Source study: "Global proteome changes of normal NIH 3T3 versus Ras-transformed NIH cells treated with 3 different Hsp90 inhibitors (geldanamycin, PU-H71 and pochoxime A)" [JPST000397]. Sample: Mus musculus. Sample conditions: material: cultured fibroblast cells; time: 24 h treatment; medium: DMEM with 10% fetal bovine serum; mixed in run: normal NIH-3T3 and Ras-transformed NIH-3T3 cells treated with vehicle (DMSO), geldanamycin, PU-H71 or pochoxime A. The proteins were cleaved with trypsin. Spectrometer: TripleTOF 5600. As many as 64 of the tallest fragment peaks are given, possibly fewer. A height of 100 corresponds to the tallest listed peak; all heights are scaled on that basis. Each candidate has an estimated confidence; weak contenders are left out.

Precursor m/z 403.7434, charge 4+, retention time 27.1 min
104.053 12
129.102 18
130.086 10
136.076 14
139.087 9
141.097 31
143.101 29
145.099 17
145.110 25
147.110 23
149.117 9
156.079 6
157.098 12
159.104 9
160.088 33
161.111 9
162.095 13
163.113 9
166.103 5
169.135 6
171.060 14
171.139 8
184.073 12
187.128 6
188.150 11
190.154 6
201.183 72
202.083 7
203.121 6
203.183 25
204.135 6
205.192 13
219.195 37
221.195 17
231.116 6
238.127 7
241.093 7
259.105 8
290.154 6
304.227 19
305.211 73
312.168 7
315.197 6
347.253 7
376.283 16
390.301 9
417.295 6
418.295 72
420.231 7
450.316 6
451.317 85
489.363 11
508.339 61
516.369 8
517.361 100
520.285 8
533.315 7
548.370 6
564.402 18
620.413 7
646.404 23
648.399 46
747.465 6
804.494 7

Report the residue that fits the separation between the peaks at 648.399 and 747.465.
Difference 99.066, in line with valine (V) (residue mass 99.068).

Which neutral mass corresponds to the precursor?
1610.944 Da, calculated as (m/z − 1.00728) × 4.

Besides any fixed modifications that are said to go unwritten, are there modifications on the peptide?
Yes. Reportable: an iTRAQ 8-plex tag on the N-terminus and an iTRAQ 8-plex tag on K11.

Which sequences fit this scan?
(+304.21)-VIMVGSGGVGK(+304.21), 95%

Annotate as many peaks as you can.
104.053 Imm-M; 184.073 int. GSG-H2O; 202.083 int. GSG; 259.105 int. GSGG; 305.211 whole tag; 376.283 a1; 451.317 y1; 489.363 a2; 508.339 y2; 517.361 b2; 620.413 a3; 648.399 b3; 747.465 b4; 804.494 b5

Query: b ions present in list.
b2, b3, b4 and b5.